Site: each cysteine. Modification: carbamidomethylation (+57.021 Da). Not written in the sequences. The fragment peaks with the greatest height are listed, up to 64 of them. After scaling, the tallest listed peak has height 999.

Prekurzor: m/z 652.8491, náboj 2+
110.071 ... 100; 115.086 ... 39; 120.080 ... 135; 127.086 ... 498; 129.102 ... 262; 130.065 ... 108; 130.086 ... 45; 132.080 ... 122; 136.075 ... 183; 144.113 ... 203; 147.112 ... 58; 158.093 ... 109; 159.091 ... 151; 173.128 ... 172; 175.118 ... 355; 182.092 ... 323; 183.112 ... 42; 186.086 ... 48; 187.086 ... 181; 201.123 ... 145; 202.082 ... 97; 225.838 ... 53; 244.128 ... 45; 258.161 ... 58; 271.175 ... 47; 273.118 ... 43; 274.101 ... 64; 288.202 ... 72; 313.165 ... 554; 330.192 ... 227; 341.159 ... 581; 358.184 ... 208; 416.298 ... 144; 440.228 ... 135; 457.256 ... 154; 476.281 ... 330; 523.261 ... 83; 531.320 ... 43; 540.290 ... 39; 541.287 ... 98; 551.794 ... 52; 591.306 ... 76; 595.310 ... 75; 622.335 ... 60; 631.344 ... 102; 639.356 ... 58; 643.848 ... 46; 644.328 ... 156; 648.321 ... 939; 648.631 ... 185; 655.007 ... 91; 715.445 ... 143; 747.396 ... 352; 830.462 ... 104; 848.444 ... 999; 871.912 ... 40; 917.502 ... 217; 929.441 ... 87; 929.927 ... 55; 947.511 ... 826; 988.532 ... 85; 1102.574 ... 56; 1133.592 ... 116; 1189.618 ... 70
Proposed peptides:
#1 [Carbamyl]-KWVTVGDTSLR [moderate, 75%]
#2 K[Carbamyl]WVTVGDTSLR [very weak, 15%]
The peaks do not settle the modification site.
Precursor neutral mass: 1303.684 Da
Labelled peaks (best match): {"144.113": "a1", "158.093": "y1-NH3", "159.091": "immonium W", "173.128": "internal VT-CO", "175.118": "y1", "183.112": "internal VT-H2O", "201.123": "internal VT", "271.175": "y2-NH3", "274.101": "internal GDT", "288.202": "y2", "330.192": "a2", "341.159": "b2-NH3", "358.184": "b2", "440.228": "b3-NH3", "457.256": "b3", "476.281": "y4", "540.290": "b4-H2O", "591.306": "y5", "639.356": "b5-H2O", "643.848": "precursor-H2O^2", "747.396": "y7", "848.444": "y8", "947.511": "y9", "1133.592": "y10"}

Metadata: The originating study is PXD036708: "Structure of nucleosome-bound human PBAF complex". The sample was sourced from Homo sapiens. Sample conditions: strain: Expi293F; material: purified recombinant PBAF complex bound to acetylated nucleosome; treatment: DSS cross-linking with ADP-BeF3. The protein sample was treated with trypsin for digestion. For these measurements the instrument was Q Exactive and fragmentation was done by HCD.